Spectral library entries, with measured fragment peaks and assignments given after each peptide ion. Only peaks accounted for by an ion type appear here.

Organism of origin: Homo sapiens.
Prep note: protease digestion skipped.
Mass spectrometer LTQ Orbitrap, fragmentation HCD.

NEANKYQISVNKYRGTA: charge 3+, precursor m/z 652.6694
* m/z:136.075; intensity:37; ion:immonium Y
* m/z:216.097; intensity:56; ion:a2
* m/z:226.081; intensity:18; ion:b2-H2O
* m/z:243.144; intensity:15; ion:NK internal
* m/z:244.092; intensity:50; ion:b2
* m/z:292.128; intensity:18; ion:YQ internal
* m/z:315.129; intensity:19; ion:b3
* m/z:404.224; intensity:8; ion:y4
* m/z:405.213; intensity:14; ion:y7++
* m/z:477.244; intensity:10; ion:ANKY internal
* m/z:498.265; intensity:19; ion:y9++
* m/z:554.806; intensity:9; ion:y10++
* m/z:567.286; intensity:49; ion:y5
* m/z:571.639; intensity:11; ion:y15+++
* m/z:610.322; intensity:9; ion:y11-NH3++
* m/z:618.837; intensity:11; ion:y11++
* m/z:646.994; intensity:15; ion:precursor-NH3+++
* m/z:695.383; intensity:39; ion:y6
* m/z:700.366; intensity:36; ion:y12++
* m/z:720.334; intensity:9; ion:b6
* m/z:764.420; intensity:19; ion:y13++
* m/z:792.397; intensity:12; ion:y7-NH3
* m/z:809.424; intensity:95; ion:y7
* m/z:812.929; intensity:9; ion:y14-NH3++
* m/z:821.438; intensity:25; ion:y14++
* m/z:856.956; intensity:45; ion:y15++
* m/z:908.493; intensity:41; ion:y8
* m/z:978.506; intensity:13; ion:y9-NH3
* m/z:995.525; intensity:100; ion:y9
* m/z:1108.609; intensity:31; ion:y10
* m/z:1236.667; intensity:25; ion:y11
* m/z:1399.726; intensity:15; ion:y12
Confidence in the match: almost certain

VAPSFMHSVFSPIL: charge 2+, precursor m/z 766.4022
* m/z:110.071; intensity:26; ion:immonium H
* m/z:120.080; intensity:83; ion:immonium F
* m/z:143.117; intensity:77; ion:a2
* m/z:171.112; intensity:37; ion:b2
* m/z:245.185; intensity:16; ion:y2
* m/z:298.175; intensity:16; ion:SPI internal
* m/z:314.148; intensity:19; ion:PSF-H2O internal
* m/z:332.159; intensity:24; ion:PSF internal
* m/z:342.237; intensity:100; ion:y3
* m/z:429.270; intensity:18; ion:y4
* m/z:600.258; intensity:44; ion:PSFMH internal
* m/z:687.284; intensity:38; ion:PSFMHS internal
* m/z:742.365; intensity:15; ion:a7
* m/z:770.361; intensity:22; ion:b7
* m/z:839.381; intensity:18; ion:b8-H2O
* m/z:857.391; intensity:43; ion:b8
* m/z:938.448; intensity:29; ion:b9-H2O
* m/z:956.458; intensity:34; ion:b9
* m/z:1103.522; intensity:31; ion:b10
* m/z:1172.548; intensity:93; ion:b11-H2O
* m/z:1190.555; intensity:46; ion:b11
Confidence in the match: almost certain